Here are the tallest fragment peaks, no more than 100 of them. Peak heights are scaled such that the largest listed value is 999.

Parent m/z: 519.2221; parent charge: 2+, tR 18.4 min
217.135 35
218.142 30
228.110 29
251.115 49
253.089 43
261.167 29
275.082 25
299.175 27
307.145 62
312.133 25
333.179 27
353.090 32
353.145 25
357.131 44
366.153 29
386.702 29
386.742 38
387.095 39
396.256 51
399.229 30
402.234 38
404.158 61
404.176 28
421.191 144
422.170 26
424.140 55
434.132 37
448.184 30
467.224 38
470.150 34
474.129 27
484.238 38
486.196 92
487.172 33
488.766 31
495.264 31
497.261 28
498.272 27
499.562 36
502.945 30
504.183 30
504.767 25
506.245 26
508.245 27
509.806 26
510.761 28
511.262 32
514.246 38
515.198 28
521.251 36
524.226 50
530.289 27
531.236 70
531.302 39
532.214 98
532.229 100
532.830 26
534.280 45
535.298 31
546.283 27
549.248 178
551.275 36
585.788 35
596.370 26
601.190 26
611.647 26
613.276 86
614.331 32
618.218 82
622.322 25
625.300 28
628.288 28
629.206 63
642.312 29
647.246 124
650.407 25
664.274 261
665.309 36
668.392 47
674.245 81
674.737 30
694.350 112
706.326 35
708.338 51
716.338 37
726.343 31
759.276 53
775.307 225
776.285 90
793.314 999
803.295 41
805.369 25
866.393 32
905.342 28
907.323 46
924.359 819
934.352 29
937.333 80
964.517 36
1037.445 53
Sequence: IMEDQNC[Carbamidomethyl]K
Estimated probability: 99%
Modified residues: carbamidomethylation on C7
Formula: C40H68N12O16S2
Precursor mass error: -2.0 ppm
Share of listed intensity explained: 49%
Bonds covered: 6 of 7
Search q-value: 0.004
Observed mass: 1036.430 Da
Fragment annotation: 217.14 -> a2, 275.08 -> internal-NC[Carbamidomethyl], 307.15 -> y2, 404.16 -> y3-17, 421.19 -> y3, 531.24 -> y4-18, 549.25 -> y4, 647.25 -> y5-17, 664.27 -> y5, 775.31 -> y6-18, 776.29 -> y6-17, 793.31 -> y6, 907.32 -> y7-17, 924.36 -> y7, 1037.45 -> p

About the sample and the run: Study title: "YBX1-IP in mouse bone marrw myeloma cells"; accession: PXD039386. The sample analysed here came from Mus musculus. Conditions of this sample: material: bone marrow myeloma cells; treatment: immunoprecipitation with anti-YBX1 antibody; extract: YBX1 immunoprecipitate, in-gel trypsin digest. The protease used was trypsin. MS instrument: Q Exactive HF | fragmentation: CID.